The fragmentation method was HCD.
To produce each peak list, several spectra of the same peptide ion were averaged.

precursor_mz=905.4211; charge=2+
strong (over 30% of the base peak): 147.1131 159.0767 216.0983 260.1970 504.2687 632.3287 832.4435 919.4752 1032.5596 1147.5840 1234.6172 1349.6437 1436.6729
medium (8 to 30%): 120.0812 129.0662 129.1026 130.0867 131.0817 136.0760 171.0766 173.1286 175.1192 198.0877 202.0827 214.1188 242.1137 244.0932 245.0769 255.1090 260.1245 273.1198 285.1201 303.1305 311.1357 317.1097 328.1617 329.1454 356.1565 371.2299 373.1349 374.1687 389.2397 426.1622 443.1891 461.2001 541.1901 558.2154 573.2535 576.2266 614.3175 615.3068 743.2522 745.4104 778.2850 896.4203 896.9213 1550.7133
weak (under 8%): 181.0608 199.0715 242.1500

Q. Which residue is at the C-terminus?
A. K, lysine.

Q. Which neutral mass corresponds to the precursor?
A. Multiplying (m/z − 1.00728) by 2 gives a neutral mass of 1808.828 Da.

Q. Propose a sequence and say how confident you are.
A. TGTNSDSDLSSIQDEIK (very high, 99%)

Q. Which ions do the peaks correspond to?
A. 919.4752 y8, 832.4435 y7, 632.3287 y5, 1234.6172 y11, 147.1131 y1, 504.2687 y4, 1032.5596 y9, 159.0767 b2, 1349.6437 y12, 216.0983 int TN, 260.1970 y2, 1436.6729 y13, 1147.5840 y10, 745.4104 y6, 129.1026 y1-H2O, 356.1565 b4-H2O, 130.0867 y1-NH3, 260.1245 b3, 202.0827 int NS, 896.9213 precursor-H2O++ 13C, 242.1137 b3-H2O, 389.2397 y3, 371.2299 y3-H2O, 373.1349 int QDE, 374.1687 b4, 443.1891 b5-H2O, 198.0877 int TN-H2O, 896.4203 precursor-H2O++, 614.3175 y5-H2O, 778.2850 b8, 558.2154 b6-H2O, 1550.7133 y14, 576.2266 b6, 461.2001 b5, 131.0817 a2, 244.0932 int QD, 255.1090 int GTN-H2O, 285.1201 int TNS-H2O, 273.1198 int GTN, 303.1305 int TNS, 317.1097 int NSD, 245.0769 int DE, 242.1500 int IQ

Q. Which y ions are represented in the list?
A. y1, y2, y3, y4, y5, y6, y7, y8, y9, y10, y11, y12, y13 and y14.

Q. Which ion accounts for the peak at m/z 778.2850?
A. The signal at m/z 778.2850 corresponds to b8, namely the first 8 residues (TGTNSDSD), charge 1+.